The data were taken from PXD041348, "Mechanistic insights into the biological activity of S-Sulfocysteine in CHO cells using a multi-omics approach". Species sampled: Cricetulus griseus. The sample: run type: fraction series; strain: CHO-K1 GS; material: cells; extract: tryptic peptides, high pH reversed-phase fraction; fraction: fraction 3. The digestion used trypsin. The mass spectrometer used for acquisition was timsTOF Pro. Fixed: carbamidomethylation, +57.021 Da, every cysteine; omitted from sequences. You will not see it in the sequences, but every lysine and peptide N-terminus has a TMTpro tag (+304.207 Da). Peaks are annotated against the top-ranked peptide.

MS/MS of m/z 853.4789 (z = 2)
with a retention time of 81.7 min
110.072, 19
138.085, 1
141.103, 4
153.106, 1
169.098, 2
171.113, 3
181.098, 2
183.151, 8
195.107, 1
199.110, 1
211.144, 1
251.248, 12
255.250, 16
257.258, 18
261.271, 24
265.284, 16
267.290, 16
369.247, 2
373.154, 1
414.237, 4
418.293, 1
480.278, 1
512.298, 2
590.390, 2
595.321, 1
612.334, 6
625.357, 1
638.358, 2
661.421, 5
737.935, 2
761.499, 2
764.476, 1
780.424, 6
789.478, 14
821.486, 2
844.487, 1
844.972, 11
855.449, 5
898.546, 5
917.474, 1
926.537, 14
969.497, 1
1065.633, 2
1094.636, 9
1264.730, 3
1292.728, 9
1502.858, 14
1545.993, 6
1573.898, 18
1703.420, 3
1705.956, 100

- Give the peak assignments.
  y4 = 414.237, y6 = 612.334, y8 = 780.424, y9 = 917.474, b4 = 661.421, b5 = 789.478, b6 = 926.537, b7(2+) = 512.298, b8 = 1094.636, b10 = 1292.728, b12 = 1502.858, b13 = 1573.898, b10-NH3(2+) = 638.358, a6 = 898.546, a10 = 1264.730, precursor-NH3(2+) = 844.972, precursor = 1705.956, int PTPLA = 480.278, imm. H = 110.072

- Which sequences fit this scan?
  {"ATLAQHPAPTPLAN": 0.99}